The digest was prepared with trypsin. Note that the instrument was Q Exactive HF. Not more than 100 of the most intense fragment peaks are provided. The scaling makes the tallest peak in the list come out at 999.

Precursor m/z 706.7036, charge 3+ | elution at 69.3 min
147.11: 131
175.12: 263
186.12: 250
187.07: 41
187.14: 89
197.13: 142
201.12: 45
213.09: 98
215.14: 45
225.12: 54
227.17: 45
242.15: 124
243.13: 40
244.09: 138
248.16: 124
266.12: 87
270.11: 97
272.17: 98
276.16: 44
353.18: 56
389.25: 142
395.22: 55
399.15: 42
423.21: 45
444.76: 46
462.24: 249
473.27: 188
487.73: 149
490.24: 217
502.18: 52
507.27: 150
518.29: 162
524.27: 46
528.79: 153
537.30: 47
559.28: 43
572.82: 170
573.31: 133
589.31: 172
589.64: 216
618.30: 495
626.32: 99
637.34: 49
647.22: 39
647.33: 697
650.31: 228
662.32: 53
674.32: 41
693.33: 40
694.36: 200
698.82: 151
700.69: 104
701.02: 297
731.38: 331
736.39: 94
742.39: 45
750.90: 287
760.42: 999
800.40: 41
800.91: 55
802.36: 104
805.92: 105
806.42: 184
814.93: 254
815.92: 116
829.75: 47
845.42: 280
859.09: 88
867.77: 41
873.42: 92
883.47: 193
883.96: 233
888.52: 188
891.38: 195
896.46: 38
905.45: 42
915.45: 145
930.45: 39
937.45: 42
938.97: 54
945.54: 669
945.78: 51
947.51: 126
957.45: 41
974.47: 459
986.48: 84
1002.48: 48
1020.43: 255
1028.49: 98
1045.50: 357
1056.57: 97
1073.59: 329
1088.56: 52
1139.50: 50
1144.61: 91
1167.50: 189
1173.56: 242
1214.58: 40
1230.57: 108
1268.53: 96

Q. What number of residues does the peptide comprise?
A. Length: 18 residues.

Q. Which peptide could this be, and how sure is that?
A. [Gln->pyro-Glu]-QLQHQLNEAQGKIEELTR (secure)

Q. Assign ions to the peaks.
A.
760.42 y6
647.33 y5
945.54 y8
618.30 b5
974.47 b8
1045.50 b9
731.38 b6
1073.59 y9
701.02 precursor-NH3³⁺
750.90 y13²⁺
845.42 b7
175.12 y1
814.93 y14²⁺
186.12 y3-H2O²⁺
462.24 a4
1173.56 b10
490.24 b4
589.64 y15³⁺+i
694.36 y12²⁺
883.47 y15²⁺
888.52 y7
473.27 y8²⁺
806.42 y14-NH3²⁺
589.31 y15³⁺
572.82 y10²⁺
518.29 y4
528.79 y9-NH3²⁺
507.27 int(LQHQ)
487.73 b8²⁺
197.13 a2
389.25 y3
244.09 int(NE)
242.15 int(LQ)
1230.57 b11
805.92 y14-H2O²⁺
700.69 precursor-H2O³⁺
1028.49 b9-NH3
1056.57 y9-NH3
736.39 b13²⁺
187.14 int(LT-CO)
266.12 int(QH)
353.18 b3
800.91 b14²⁺
938.97 y16-NH3²⁺
225.12 b2
637.34 y11²⁺
537.30 y9²⁺
444.76 y7²⁺
215.14 int(LT)
742.39 y6-H2O
423.21 b7²⁺
276.16 y2
957.45 b8-NH3
243.13 int(IE)